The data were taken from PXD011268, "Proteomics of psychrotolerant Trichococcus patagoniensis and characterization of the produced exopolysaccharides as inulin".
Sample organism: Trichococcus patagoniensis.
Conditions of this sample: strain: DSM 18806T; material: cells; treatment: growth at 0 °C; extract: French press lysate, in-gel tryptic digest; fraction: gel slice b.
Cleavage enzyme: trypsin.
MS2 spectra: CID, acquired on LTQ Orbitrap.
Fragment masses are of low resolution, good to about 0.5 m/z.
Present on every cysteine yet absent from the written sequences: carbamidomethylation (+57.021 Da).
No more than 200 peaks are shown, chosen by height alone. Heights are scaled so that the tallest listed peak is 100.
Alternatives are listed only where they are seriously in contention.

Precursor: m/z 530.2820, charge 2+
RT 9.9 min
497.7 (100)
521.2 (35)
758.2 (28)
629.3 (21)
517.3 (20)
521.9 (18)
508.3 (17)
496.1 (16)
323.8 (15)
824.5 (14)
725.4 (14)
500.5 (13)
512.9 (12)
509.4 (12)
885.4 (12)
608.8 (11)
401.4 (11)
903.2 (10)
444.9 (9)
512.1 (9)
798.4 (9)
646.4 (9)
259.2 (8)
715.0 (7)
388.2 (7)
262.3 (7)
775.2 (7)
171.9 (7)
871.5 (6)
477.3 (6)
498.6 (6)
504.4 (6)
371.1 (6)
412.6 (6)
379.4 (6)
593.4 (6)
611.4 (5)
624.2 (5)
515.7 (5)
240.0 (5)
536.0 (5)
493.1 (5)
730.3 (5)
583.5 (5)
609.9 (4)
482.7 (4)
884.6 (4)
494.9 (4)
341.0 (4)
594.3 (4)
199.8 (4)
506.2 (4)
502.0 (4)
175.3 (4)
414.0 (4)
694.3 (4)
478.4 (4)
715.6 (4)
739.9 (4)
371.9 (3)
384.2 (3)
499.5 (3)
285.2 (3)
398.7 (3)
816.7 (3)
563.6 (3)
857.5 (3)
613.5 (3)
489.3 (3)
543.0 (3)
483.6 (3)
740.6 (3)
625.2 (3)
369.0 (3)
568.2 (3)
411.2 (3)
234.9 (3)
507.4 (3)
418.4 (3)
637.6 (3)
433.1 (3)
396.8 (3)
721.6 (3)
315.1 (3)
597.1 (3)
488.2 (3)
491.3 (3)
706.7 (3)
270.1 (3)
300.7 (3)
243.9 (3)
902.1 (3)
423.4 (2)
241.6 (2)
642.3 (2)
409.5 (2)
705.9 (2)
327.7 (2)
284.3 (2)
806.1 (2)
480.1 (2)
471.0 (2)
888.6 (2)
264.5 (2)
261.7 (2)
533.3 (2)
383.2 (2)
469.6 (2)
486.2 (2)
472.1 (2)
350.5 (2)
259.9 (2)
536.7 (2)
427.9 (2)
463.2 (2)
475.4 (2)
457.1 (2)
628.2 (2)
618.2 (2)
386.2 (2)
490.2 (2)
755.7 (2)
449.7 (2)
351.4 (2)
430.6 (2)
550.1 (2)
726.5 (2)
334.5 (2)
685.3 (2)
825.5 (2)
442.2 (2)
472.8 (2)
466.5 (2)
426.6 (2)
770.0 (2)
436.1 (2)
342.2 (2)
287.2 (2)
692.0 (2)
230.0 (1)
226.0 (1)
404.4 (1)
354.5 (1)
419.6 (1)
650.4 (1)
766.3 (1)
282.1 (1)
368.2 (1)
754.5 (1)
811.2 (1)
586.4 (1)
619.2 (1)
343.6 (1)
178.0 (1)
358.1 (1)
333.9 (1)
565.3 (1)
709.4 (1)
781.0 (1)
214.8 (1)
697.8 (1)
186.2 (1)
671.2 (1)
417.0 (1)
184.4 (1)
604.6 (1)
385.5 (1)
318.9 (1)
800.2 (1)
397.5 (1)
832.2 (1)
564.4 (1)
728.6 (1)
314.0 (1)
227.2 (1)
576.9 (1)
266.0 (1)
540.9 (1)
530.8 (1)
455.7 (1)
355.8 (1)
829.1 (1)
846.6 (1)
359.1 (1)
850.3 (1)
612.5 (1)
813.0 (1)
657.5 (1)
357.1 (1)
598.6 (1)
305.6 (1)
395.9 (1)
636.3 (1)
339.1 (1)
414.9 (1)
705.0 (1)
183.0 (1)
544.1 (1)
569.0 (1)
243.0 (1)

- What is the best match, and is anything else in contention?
  GNIEEVRSR
Confidence: 99%

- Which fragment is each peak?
  517.3: y4; 259.2: y4 2+; 646.4: y5; 323.8: y5 2+; 444.9: y7 2+; 285.2: b3; 642.3: b6; 798.4: b7; 885.4: b8; 629.3: y5-NH3; 521.2: precursor-H2O 2+

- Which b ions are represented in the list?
  b3, b6, b7 and b8.

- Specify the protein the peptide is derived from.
  Glutamine--fructose-6-phosphate aminotransferase [isomerizing] (glmS, A0A2T5INW7), residues 529 to 537.